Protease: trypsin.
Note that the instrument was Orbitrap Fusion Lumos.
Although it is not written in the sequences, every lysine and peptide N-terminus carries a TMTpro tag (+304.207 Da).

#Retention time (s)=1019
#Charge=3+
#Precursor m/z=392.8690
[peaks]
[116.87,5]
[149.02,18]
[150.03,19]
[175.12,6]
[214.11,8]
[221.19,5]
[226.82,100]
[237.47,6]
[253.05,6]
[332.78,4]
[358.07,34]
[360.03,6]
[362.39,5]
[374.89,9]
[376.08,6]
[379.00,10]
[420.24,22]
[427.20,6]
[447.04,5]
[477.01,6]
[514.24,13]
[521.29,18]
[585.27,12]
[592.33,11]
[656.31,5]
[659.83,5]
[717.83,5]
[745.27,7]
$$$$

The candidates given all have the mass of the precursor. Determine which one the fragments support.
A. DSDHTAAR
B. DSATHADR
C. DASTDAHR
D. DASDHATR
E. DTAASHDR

Result: E, DTAASHDR.

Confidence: firm, 99%
Peak identities:
y1 175.12
y3^2+ 214.11
b1 420.24
y3 427.20
y4 514.24
b2 521.29
y5 585.27
b3 592.33
y6 656.31